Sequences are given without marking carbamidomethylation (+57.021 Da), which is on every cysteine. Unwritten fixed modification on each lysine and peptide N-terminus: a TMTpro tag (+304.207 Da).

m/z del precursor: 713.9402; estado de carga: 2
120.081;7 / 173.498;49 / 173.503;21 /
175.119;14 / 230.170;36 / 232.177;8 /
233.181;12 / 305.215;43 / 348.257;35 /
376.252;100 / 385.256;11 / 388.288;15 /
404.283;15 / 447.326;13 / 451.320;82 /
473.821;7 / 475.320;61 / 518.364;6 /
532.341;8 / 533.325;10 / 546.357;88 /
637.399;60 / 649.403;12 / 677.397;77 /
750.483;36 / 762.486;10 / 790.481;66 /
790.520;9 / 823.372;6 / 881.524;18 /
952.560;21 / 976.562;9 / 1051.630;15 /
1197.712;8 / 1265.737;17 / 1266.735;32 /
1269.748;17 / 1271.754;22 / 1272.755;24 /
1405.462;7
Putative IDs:
#1 AVAMLWK, 0.99
Monoisotopic mass: 1425.8663 Da; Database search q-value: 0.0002; Observed mass: 1425.866 Da; Residues the ladder does not order: none
Identified fragments: intact tag = 305.215, a1 = 348.257, b1 = 376.252, a2 = 447.326, y1 = 451.320, b2 = 475.320, a3 = 518.364, b3 = 546.357, y2 = 637.399, a4 = 649.403, b4 = 677.397, y3 = 750.483, a5 = 762.486, b5 = 790.481, y4 = 881.524, y5 = 952.560, b6 = 976.562, y6 = 1051.630

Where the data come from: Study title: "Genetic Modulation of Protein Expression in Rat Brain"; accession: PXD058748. Sample: Rattus norvegicus. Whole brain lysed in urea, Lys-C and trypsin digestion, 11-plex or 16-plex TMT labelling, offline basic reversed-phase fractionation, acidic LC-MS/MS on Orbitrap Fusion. Sample conditions: material: whole brain. The proteins had been digested by trypsin. MS instrument: Orbitrap Fusion | fragmentation: HCD.